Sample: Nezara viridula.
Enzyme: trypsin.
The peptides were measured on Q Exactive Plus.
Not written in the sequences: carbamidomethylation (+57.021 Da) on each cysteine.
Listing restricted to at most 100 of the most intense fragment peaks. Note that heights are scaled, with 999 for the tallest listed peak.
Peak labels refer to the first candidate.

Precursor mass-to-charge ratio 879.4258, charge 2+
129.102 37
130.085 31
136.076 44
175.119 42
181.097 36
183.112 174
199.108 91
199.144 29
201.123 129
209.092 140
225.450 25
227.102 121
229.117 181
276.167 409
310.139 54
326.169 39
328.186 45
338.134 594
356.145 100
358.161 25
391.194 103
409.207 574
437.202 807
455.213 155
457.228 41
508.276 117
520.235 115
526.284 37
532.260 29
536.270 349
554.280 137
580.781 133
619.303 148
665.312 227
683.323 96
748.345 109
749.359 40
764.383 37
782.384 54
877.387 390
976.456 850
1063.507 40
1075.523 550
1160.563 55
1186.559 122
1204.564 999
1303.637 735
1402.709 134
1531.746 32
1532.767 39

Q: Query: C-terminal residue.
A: That is arginine (R).

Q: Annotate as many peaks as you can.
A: y1 (175.12); y2 (276.17); y3 (391.19); y4 (520.24); y5 (619.30); y6 (748.35); y7 (877.39); y8 (976.46); y9 (1075.52); y10 (1204.56); y11 (1303.64); y12 (1402.71); y13 (1531.75); b2 (227.10); b3 (356.15); b4 (455.21); b5 (554.28); b6 (683.32); b7 (782.38); y10-H2O (1186.56); b2-H2O (209.09); b3-H2O (338.13); b4-H2O (437.20); b5-H2O (536.27); b6-H2O (665.31); b7-H2O (764.38); a2 (199.11); a5 (526.28); VV internal (199.14); EV-CO internal (201.12); EV internal (229.12); PEV internal (326.17); EVV internal (328.19); VEE internal (358.16); EVVE internal (457.23)

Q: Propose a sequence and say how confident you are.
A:
1. EPEVVEVVEEVEDTR, 0.99